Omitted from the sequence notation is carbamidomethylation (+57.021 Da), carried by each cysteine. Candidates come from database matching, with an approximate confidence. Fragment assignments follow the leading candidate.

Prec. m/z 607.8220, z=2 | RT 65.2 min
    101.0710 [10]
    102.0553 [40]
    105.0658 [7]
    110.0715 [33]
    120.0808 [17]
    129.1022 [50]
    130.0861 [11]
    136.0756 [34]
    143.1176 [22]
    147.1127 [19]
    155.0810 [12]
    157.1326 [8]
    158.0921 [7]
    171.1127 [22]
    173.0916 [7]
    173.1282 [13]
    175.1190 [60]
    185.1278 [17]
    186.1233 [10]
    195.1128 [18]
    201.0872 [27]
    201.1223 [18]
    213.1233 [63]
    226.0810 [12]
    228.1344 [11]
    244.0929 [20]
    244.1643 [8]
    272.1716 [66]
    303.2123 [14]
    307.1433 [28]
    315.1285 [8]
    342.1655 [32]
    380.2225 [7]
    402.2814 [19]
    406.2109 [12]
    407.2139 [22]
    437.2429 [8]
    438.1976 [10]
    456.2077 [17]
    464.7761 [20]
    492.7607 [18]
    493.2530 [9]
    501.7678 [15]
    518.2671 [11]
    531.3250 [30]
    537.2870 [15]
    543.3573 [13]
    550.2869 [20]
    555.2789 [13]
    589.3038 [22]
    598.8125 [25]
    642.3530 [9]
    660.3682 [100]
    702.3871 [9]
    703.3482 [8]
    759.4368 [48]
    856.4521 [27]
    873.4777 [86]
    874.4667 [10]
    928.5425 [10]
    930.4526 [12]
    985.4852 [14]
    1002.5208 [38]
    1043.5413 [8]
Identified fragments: 175.1190 is y1, 303.2123 is y2, 402.2814 is y3, 531.3250 is y4, 660.3682 is y5, 759.4368 is y6, 380.2225 is y6 2+, 873.4777 is y7, 437.2429 is y7 2+, 1002.5208 is y8, 501.7678 is y8 2+, 537.2870 is y9 2+, 213.1233 is b2, 342.1655 is b3, 456.2077 is b4, 555.2789 is b5, 158.0921 is y1-NH3, 642.3530 is y5-H2O, 856.4521 is y7-NH3, 492.7607 is y8-H2O 2+, 493.2530 is y8-NH3 2+, 195.1128 is b2-H2O, 438.1976 is b4-H2O, 185.1278 is a2, 598.8125 is precursor-H2O 2+, 173.0916 is internal-AE-CO, 201.0872 is internal-AE, 226.0810 is internal-EN-H2O, 244.0929 is internal-EN, 315.1285 is internal-AEN, 102.0553 is Imm-E
Possible identities: {"[Formyl]-IAENVEEVKR": "90%"}
Modifications: formylation on the N-terminus; Molecular formula: C51H87N15O19; Theoretical neutral mass: 1213.6303 Da; Matched intensity: 58%; Cleavages seen: 9 of 9; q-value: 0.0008; From protein: Syntaxin-1A (Stx1a, O35526); Taxon: Mus musculus; Measured neutral mass: 1213.629 Da; Residues whose order the peaks leave open: none

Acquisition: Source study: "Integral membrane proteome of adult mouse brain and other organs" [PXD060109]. The biological source of the sample is Mus musculus. The sample: genotype: wild type; material: forebrain; extract: integral membrane fraction (carbonate-extracted); time: adult. The protease used was trypsin.